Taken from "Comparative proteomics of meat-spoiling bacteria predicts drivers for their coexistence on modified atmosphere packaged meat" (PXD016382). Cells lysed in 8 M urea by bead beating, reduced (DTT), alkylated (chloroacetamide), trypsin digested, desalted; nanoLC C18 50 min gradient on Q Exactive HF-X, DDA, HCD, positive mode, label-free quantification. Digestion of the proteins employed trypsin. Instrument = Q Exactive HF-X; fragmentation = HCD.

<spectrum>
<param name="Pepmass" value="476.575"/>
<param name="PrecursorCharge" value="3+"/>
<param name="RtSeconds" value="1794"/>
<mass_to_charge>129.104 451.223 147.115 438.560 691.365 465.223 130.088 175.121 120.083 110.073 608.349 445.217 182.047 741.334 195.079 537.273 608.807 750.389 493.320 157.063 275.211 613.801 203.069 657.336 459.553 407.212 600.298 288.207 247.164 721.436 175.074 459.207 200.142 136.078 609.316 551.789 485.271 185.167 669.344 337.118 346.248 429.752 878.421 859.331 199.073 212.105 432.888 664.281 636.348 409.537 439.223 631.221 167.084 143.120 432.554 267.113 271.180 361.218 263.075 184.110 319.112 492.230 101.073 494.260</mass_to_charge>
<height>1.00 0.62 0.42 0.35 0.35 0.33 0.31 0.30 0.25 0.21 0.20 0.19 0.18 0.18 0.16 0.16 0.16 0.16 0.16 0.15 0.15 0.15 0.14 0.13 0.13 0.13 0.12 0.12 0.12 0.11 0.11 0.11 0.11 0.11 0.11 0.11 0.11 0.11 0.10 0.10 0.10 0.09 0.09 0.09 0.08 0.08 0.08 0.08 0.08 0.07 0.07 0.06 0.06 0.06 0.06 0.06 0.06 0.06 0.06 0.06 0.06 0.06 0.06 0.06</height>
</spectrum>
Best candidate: NPNDEHLDFAKK
Certainty: 99%
Modifications: none; Elemental formula: C62H94N18O21; Stretches of unproven order: D4-E5
Annotation:
y1: 147.115
y2: 275.211
y3: 346.248
y4: 493.320
y4^2: 247.164
y5: 608.349
y6: 721.436
y6^2: 361.218
y7^2: 429.752
y9^2: 551.789
y10^2: 608.807
y11^2: 657.336
y11^3: 438.560
b2: 212.105
y1-H2O: 129.104
y1-NH3: 130.088
y8-H2O^2: 485.271
y10-NH3^2: 600.298
b2-NH3: 195.079
a2: 184.110
imm. H: 110.073
imm. F: 120.083